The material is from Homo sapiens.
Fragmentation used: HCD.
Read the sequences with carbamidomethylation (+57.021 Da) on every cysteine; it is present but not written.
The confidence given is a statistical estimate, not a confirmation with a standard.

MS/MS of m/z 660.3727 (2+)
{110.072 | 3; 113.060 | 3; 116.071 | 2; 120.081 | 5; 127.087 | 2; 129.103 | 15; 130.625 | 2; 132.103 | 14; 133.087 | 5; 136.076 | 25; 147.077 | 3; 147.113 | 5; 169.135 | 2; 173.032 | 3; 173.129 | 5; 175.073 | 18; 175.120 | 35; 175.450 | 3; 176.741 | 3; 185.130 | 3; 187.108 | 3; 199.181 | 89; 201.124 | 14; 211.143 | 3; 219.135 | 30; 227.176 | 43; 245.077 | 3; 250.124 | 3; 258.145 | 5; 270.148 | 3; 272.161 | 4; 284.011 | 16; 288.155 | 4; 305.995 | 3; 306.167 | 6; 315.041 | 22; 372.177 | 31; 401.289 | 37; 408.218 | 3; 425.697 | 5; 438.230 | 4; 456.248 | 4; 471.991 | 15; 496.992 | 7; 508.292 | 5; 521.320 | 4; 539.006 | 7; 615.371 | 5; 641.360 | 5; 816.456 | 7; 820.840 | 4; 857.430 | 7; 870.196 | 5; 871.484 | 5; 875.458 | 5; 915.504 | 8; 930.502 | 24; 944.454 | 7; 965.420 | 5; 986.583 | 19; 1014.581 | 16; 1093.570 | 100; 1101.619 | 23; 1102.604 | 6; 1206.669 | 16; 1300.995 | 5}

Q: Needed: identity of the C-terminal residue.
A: L/I, leucine or isoleucine.

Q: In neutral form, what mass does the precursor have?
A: 1318.731 Da = 2 × (m/z − 1.00728).

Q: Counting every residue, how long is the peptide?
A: The peptide has 12 residues.

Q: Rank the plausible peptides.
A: {"LLYNRPGTVSSL": 0.99}

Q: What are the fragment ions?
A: 1093.57: y10, 199.18: a2, 227.18: b2, 219.14: y2, 136.08: imm(Y), 930.50: y9, 1101.62: b10, 986.58: a9, 175.07: internal-SS, 1014.58: b9, 1206.67: y11, 201.12: y2-H2O, 132.10: y1, 915.50: b8, 816.46: y8, 306.17: y3, 258.15: internal-GTV, 288.16: y3-H2O, 147.08: internal-SS-CO, 187.11: internal-VS

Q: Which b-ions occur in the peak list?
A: b2, b8, b9 and b10.